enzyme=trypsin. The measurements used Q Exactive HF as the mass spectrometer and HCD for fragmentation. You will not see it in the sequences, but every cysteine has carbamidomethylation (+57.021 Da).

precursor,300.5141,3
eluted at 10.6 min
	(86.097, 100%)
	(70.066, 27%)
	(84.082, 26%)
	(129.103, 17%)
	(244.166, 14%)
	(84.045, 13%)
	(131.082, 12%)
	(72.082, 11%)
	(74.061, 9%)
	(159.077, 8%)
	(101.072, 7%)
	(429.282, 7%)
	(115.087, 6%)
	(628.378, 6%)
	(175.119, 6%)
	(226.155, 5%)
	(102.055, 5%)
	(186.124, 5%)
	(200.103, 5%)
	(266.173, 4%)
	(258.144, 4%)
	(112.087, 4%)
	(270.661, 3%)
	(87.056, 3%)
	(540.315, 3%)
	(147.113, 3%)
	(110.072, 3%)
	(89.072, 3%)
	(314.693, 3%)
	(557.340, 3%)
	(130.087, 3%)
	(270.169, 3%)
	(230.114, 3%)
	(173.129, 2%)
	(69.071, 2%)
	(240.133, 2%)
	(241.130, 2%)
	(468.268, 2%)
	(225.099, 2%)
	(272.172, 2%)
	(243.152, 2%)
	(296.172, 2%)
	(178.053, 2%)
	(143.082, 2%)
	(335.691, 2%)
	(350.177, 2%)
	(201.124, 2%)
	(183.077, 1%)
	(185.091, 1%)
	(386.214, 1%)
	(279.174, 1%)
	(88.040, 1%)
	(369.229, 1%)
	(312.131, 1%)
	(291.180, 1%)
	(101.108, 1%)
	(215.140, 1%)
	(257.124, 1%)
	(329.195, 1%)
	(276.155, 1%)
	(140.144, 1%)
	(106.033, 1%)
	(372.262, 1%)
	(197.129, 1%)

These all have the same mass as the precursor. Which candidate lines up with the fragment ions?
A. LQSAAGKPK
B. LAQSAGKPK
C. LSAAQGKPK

Final answer: C, LSAAQGKPK. Matched b and y ion counts: 5 for A, 5 for B and 10 for C.

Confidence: almost certain
Labelled peaks: 86.097 immonium L/I, 70.066 immonium P, 84.082 immonium K-NH3, 129.103 y(1)-H2O+, 244.166 y(2)+, 84.045 immonium Q-NH3, 131.082 int(SA-CO), 74.061 y(1)++, 159.077 int(SA), 101.072 immonium Q, 429.282 y(4)+, 115.087 int(AA-CO), 628.378 y(6)+, 226.155 y(2)-H2O+, 186.124 int(GK), 200.103 int(AQ), 270.661 y(5)-NH3++, 540.315 y(5)-NH3+, 147.113 y(1)+, 314.693 y(6)++, 557.340 y(5)+, 130.087 y(1)-NH3+, 230.114 int(SAA), 173.129 a(2)+, 143.082 int(AA), 201.124 b(2)+, 279.174 y(5)++, 101.108 immonium K, 257.124 int(AQG), 372.262 y(3)+